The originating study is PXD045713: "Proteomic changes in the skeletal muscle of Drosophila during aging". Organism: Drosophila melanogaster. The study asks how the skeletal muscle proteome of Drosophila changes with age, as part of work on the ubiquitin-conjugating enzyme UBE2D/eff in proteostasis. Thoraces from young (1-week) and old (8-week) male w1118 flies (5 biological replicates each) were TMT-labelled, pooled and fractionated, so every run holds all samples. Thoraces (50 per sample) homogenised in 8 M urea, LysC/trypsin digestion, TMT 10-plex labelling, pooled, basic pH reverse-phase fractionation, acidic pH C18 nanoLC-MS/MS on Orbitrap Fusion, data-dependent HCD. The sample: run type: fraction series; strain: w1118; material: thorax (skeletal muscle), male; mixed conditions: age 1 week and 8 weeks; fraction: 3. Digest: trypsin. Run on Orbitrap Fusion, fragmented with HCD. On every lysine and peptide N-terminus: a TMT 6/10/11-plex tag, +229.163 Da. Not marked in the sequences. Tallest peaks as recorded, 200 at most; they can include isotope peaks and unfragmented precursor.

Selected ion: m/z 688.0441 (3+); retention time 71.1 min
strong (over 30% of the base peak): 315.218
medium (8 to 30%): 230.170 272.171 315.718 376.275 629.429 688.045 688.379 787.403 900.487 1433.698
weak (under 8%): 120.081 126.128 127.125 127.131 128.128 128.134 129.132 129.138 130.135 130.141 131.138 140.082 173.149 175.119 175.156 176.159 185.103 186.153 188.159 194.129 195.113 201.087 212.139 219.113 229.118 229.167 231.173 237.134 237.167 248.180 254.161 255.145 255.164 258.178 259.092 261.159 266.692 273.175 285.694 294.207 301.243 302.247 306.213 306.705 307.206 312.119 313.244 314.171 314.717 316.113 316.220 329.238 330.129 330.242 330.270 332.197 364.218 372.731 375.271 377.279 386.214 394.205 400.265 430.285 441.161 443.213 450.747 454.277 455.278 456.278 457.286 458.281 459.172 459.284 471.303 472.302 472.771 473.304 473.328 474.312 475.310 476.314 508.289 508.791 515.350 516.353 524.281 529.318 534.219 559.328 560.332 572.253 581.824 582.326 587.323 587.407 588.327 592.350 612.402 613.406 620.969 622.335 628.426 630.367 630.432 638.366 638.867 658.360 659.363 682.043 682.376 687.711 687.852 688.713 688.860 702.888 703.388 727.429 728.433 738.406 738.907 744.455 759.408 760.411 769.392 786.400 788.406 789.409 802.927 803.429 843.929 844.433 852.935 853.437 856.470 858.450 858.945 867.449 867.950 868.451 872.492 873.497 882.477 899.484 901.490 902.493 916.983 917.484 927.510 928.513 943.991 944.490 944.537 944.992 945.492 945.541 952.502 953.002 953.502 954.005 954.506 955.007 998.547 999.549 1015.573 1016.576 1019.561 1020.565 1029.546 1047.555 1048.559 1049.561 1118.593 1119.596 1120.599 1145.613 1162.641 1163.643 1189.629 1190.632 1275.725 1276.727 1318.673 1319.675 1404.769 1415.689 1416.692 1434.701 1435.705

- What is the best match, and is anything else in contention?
  #1 VEEAELFAAEDPRK: 99%

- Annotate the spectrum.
  376.28 y1; 266.69 y2++; 629.43 y3; 315.22 y3++; 744.46 y4; 372.73 y4++; 944.54 y6; 472.77 y6++; 1015.57 y7; 508.29 y7++; 1162.64 y8; 581.82 y8++; 1275.73 y9; 638.37 y9++; 1404.77 y10; 702.89 y10++; 738.41 y11++; 802.93 y12++; 867.45 y13++; 329.24 b1; 458.28 b2; 587.32 b3; 658.36 b4; 787.40 b5; 900.49 b6; 1047.56 b7; 1118.59 b8; 1189.63 b9; 1318.67 b10; 1433.70 b11; 843.93 b13++; 515.35 y2-NH3; 258.18 y2-NH3++; 612.40 y3-NH3; 306.71 y3-NH3++; 727.43 y4-NH3; 364.22 y4-NH3++; 856.47 y5-NH3; 927.51 y6-NH3; 998.55 y7-NH3; 1145.61 y8-NH3; 858.45 y13-H2O++; 769.39 b5-H2O; 882.48 b6-H2O; 1029.55 b7-H2O; 1415.69 b11-H2O; 301.24 a1; 430.29 a2; 559.33 a3; 630.37 a4; 759.41 a5; 872.49 a6; 1019.56 a7; 682.04 parent-H2O+++; 688.05 parent+++; 201.09 int EA; 219.11 int FA; 254.16 int PR; 259.09 int EE; 261.16 int LF; 312.12 int EEA-H2O; 314.17 int AEL; 316.11 int AED; 330.13 int EEA; 332.20 int LFA; 443.21 int EAEL; 459.17 int EEAE; 120.08 imm. F; 230.17 intact tag; 126.13 reporter ion; 127.13 reporter ion; 127.13 reporter ion; 128.13 reporter ion; 128.13 reporter ion; 129.13 reporter ion; 129.14 reporter ion; 130.14 reporter ion; 130.14 reporter ion; 131.14 reporter ion; 231.17 intact tag iso1; 255.16 int PR iso1; 302.25 a1 iso1; 307.21 y3-NH3++ iso1; 315.72 y3++ iso1; 316.22 y3++ iso2; 330.24 b1 iso1; 377.28 y1 iso1; 459.28 b2 iso1; 508.79 y7++ iso1; 516.35 y2-NH3 iso1; 560.33 a3 iso1; 582.33 y8++ iso1; 588.33 b3 iso1; 613.41 y3-NH3 iso1; 630.43 y3 iso1; 638.87 y9++ iso1; 659.36 b4 iso1; 682.38 parent-H2O+++ iso1; 688.38 parent+++ iso1; 688.71 parent+++ iso2; 703.39 y10++ iso1; 728.43 y4-NH3 iso1; 738.91 y11++ iso1; 760.41 a5 iso1; 788.41 b5 iso1; 789.41 b5 iso2; 803.43 y12++ iso1; 844.43 b13++ iso1; 858.95 y13-H2O++ iso1; 867.95 y13++ iso1; 868.45 y13++ iso2; 873.50 a6 iso1; 901.49 b6 iso1; 902.49 b6 iso2; 928.51 y6-NH3 iso1; 945.54 y6 iso1; 999.55 y7-NH3 iso1; 1016.58 y7 iso1; 1020.57 a7 iso1; 1048.56 b7 iso1; 1049.56 b7 iso2; 1119.60 b8 iso1; 1120.60 b8 iso2; 1163.64 y8 iso1; 1190.63 b9 iso1; 1276.73 y9 iso1; 1319.68 b10 iso1; 1416.69 b11-H2O iso1; 1434.70 b11 iso1; 1435.71 b11 iso2

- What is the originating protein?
  Phosphotransferase (Hex-A, Q9W330), residues 313 to 326 (not unique: other genes encoding it, 1).

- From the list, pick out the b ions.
  b1, b2, b3, b4, b5, b6, b7, b8, b9, b10, b11 and b13.

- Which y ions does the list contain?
  y1, y2, y3, y4, y6, y7, y8, y9, y10, y11, y12 and y13.